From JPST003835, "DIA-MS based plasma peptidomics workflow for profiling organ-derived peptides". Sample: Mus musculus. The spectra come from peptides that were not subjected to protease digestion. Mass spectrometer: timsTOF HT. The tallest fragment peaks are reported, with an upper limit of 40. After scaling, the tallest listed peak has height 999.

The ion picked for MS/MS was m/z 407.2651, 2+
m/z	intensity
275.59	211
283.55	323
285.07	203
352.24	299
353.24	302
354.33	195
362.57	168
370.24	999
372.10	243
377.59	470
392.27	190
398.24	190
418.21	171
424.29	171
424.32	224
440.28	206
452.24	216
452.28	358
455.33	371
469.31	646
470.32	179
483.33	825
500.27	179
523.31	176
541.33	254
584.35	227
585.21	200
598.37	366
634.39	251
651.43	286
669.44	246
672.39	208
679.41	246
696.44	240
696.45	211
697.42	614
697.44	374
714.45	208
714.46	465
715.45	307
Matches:
* VGAKILNV: highly likely, 85%
Chemical formula: C37H68N10O10
Monoisotopic mass: 812.5120 Da
Mass error: +4.5 ppm
Bond coverage: 3 of 7
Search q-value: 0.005
Order not shown by the fragments: G2-I5, L6-N7
Peak annotations: 452.28 = b5-17, 469.31 = b5, 679.41 = b7-17, 696.44 = b7, 697.42 = y7-17, 714.45 = y7